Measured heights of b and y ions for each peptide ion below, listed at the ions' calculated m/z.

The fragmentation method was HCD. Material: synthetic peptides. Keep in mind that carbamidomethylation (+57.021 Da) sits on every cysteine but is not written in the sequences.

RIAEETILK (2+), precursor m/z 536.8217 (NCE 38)
147.113 56 y1
260.197 35 y2
341.230 4 b3
350.685 6 b6 2+
373.281 2 y3
470.272 16 b4
599.315 42 b5
700.362 100 b6
813.446 65 b7
926.531 17 b8

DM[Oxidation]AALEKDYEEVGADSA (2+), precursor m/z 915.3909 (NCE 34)
177.087 55 y2
263.070 91 b2
292.114 21 y3
334.107 100 b3
363.151 3 y4
405.144 79 b4
420.173 17 y5
518.228 33 b5
519.241 19 y6
527.232 3 b9 2+
591.753 8 b10 2+
592.259 7 y11 2+
647.271 30 b6
648.284 11 y7
656.274 13 b11 2+
656.781 9 y12 2+
775.365 6 b7
890.392 15 b8
1053.456 9 b9
1182.498 11 b10
1183.511 10 y11
1311.541 13 b11
1312.554 12 y12

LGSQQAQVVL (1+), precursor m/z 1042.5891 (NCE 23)
386.203 1 b4
458.297 2 y4
514.262 11 b5
529.334 1 y5
585.299 14 b6
657.393 4 y6
713.358 31 b7
785.452 2 y7
812.426 100 b8
872.484 2 y8
911.495 97 b9

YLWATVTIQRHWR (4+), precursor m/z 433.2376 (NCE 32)
175.119 40 y1
277.155 11 b2
391.712 14 y5 2+
448.254 33 y6 2+
498.257 9 y3
498.778 100 y7 2+
534.271 4 b4
548.312 36 y8 2+
598.836 40 y9 2+
634.355 73 y10 2+
727.394 10 y11 2+

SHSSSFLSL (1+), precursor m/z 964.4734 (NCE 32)
219.134 3 y2
225.098 100 b2
312.130 45 b3
399.162 20 b4
486.194 23 b5
633.263 51 b6
740.383 3 y7
746.347 42 b7
833.379 16 b8
877.441 7 y8

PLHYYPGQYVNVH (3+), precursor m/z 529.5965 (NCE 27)
156.077 55 y1
234.632 6 y4 2+
255.145 20 y2
316.164 18 y5 2+
337.668 16 b5 2+
348.203 15 b3
369.188 43 y3
380.193 6 y6 2+
386.195 10 b6 2+
414.706 17 b7 2+
457.230 73 y8 2+
468.257 68 y4
478.735 45 b8 2+
511.266 38 b4
538.762 5 y9 2+
560.267 11 b9 2+
631.320 100 y5
674.330 96 b5
759.378 15 y6
816.400 25 y7
828.404 40 b7
913.453 16 y8
956.462 33 b8
1119.526 7 b9

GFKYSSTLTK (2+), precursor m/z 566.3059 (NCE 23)
147.113 8 y1
205.097 6 b2
248.160 11 y2
333.192 13 b3
361.245 2 y3
462.292 1 y4
464.261 84 y8 2+
493.253 2 b9 2+
496.255 18 b4
537.795 12 y9 2+
549.324 6 y5
583.287 5 b5
636.356 39 y6
771.367 1 b7
799.420 100 y7
884.451 7 b8
927.515 18 y8
985.499 8 b9

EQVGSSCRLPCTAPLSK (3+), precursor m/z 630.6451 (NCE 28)
147.113 3 y1
234.145 4 y2
258.108 21 b2
357.177 3 b3
437.229 9 y8 2+
444.282 11 y4
571.821 3 y10 2+
616.366 2 y6
651.836 9 y11 2+
695.352 28 y12 2+
738.869 21 y13 2+
767.379 100 y14 2+
776.397 3 y7
816.913 62 y15 2+
872.411 3 b16 2+
873.450 13 y8

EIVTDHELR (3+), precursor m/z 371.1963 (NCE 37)
175.119 54 y1
243.134 4 b2
277.656 100 y4 2+
288.203 78 y2
335.169 27 y5 2+
385.693 21 y6 2+
417.246 68 y3
435.227 2 y7 2+
554.305 77 y4
669.331 26 y5
770.379 18 y6
869.448 1 y7